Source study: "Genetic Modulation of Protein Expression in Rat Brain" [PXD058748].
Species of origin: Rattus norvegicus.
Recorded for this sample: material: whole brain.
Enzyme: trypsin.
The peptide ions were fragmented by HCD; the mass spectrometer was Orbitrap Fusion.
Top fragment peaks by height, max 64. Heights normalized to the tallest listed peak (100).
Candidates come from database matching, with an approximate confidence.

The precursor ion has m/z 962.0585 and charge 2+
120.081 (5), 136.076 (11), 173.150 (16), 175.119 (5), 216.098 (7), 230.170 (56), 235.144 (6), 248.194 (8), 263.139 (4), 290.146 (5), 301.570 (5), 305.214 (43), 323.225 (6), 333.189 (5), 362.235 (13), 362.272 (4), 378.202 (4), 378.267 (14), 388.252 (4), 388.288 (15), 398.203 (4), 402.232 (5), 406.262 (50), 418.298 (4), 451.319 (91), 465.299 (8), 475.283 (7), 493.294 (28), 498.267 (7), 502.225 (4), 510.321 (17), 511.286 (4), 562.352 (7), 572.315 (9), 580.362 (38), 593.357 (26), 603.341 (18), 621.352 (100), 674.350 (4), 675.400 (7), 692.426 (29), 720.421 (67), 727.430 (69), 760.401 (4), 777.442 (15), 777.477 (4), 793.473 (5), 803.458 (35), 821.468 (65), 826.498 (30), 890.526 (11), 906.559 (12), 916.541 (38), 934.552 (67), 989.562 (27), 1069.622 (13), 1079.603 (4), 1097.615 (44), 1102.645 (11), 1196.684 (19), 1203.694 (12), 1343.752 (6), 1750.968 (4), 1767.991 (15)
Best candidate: [+304.2071]-TSQVTLYVFEK[+304.2071]
Confidence: very strong
Elemental formula: C77[13C]14H145N15[15N]4O25
Backbone bonds with an ion: 10 of 10
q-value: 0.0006
Order not shown by the fragments: none
Ion assignments:
- imm(F), 120.081
- imm(Y), 136.076
- int SQ, 216.098
- int YV-CO, 235.144
- int YV, 263.139
- whole tag, 305.214
- int TLY, 378.202
- a(1)+, 378.267
- b(1)+, 406.262
- y(1)+, 451.319
- a(2)+, 465.299
- b(2)-H2O+, 475.283
- b(2)+, 493.294
- y(2)-H2O+, 562.352
- y(2)+, 580.362
- a(3)+, 593.357
- b(3)-H2O+, 603.341
- b(3)+, 621.352
- a(4)+, 692.426
- b(4)+, 720.421
- y(3)+, 727.430
- a(5)+, 793.473
- b(5)-H2O+, 803.458
- b(5)+, 821.468
- y(4)+, 826.498
- a(6)+, 906.559
- b(6)-H2O+, 916.541
- b(6)+, 934.552
- y(5)+, 989.562
- a(7)+, 1069.622
- b(7)-H2O+, 1079.603
- b(7)+, 1097.615
- y(6)+, 1102.645
- b(8)+, 1196.684
- y(7)+, 1203.694
- b(9)+, 1343.752